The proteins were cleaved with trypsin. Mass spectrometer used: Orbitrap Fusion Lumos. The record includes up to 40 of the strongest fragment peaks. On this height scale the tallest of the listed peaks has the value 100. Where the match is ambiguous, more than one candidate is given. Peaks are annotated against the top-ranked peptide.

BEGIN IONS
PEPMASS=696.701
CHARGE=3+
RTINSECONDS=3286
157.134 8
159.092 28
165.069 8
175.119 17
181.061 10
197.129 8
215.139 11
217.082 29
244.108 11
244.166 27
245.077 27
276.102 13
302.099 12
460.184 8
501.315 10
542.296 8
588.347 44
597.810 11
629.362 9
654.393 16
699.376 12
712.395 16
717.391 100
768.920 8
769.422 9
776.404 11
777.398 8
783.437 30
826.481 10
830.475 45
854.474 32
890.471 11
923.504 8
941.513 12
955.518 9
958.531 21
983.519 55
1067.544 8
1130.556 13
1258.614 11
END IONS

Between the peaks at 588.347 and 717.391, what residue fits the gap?
The match is glutamate (E): gap 129.044, residue mass 129.043.

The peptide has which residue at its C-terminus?
Arginine (R).

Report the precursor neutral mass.
The calculation (m/z − 1.00728) × 3 returns 2087.081 Da.

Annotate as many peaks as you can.
y1 = 175.119 | y4 = 501.315 | y5 = 588.347 | y6 = 717.391 | y7 = 830.475 | y8 = 958.531 | b6 = 654.393 | b7 = 783.437 | b8 = 854.474 | b9 = 983.519 | b10 = 1130.556 | b11 = 1258.614 | y6-18 = 699.376 | y8-17 = 941.513 | a2 = 157.134 | a8 = 826.481 | a9 = 955.518 | int. ES = 217.082 | int. M[+15.9949]Q = 276.102

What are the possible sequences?
LAARLEEAEM[+15.9949]QIESLNVR
Confidence in the match: secure, 99%

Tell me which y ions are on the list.
y1, y4, y5, y6, y7 and y8.

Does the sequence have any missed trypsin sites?
1 skipped, after R4.